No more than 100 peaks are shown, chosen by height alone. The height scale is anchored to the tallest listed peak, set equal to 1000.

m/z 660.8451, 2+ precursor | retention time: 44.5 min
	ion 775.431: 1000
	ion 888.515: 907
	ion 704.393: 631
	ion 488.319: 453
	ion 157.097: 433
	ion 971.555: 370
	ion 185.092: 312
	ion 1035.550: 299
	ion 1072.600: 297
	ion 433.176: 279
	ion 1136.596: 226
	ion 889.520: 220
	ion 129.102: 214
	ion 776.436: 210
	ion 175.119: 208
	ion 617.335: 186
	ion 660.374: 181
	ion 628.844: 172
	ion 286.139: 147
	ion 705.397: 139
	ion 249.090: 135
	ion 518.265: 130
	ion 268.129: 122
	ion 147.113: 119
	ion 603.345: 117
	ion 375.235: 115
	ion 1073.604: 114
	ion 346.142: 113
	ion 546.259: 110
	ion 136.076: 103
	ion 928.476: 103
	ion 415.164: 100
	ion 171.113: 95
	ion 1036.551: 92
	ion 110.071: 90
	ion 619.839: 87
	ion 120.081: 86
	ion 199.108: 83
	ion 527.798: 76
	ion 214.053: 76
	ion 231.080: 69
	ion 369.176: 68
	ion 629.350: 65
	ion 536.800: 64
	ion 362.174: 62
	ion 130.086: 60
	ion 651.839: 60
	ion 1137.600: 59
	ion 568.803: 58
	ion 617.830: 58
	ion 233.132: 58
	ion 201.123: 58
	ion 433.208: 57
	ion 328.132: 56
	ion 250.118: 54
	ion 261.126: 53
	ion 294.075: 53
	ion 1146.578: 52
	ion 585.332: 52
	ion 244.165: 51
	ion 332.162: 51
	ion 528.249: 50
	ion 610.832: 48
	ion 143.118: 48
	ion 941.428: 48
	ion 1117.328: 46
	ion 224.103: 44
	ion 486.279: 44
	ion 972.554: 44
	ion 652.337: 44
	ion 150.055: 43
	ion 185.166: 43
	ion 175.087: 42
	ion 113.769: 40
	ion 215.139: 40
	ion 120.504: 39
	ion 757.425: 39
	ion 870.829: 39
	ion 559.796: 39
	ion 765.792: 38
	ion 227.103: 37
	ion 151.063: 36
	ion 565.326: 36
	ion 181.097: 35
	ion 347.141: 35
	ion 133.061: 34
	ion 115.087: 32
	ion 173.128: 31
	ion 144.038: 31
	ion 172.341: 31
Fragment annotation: 175.119 = y1, 375.235 = y3, 488.319 = y4, 603.345 = y5, 704.393 = y6, 775.431 = y7, 888.515 = y8, 1035.550 = y9, 1136.596 = y10, 568.803 = y10++, 617.335 = y11++, 185.092 = b2, 286.139 = b3, 433.176 = b4, 546.259 = b5, 1146.578 = b11, 585.332 = y5-H2O, 757.425 = y7-H2O, 971.555 = y9-CH4SO, 1072.600 = y10-CH4SO, 536.800 = y10-CH4SO++, 559.796 = y10-H2O++, 268.129 = b3-H2O, 369.176 = b4-CH4SO, 415.164 = b4-H2O, 528.249 = b5-H2O, 157.097 = a2, 518.265 = a5, 628.844 = precursor-CH4SO++, 651.839 = precursor-H2O++, 171.113 = internal PT-CO, 173.128 = internal LS-CO, 181.097 = internal PT-H2O, 199.108 = internal PT, 201.123 = internal LS, 231.080 = internal TM[Oxidation]-H2O, 233.132 = internal M[Oxidation]L-CO, 249.090 = internal TM[Oxidation], 261.126 = internal M[Oxidation]L, 328.132 = internal PTM[Oxidation]-H2O, 332.162 = internal M[Oxidation]LA, 346.142 = internal PTM[Oxidation], 362.174 = internal TM[Oxidation]L, 433.208 = internal TM[Oxidation]LA, 629.350 = precursor-CH4SO++ isotope, 652.337 = precursor-H2O++ isotope, 705.397 = y6 isotope, 776.436 = y7 isotope, 889.520 = y8 isotope, 972.554 = y9-CH4SO isotope, 1036.551 = y9 isotope, 1073.604 = y10-CH4SO isotope, 1137.600 = y10 isotope
Likeliest peptide: SPTM[Oxidation]LATDLSLR
Posterior probability: 99%
Mods: oxidation on M4; Calculated mass: 1319.6755 Da; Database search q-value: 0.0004; Observed mass: 1319.676 Da; Order not fixed by the main ion series: S10-L11

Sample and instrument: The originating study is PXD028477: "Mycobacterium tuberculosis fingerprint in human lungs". The study's record names Homo sapiens and Mycobacterium tuberculosis H37Rv. Conditions of this sample: material: exhaled breath condensate; extract: total protein, trypsin digest. The proteins had been digested by trypsin. Acquisition instrument: Q Exactive HF-X.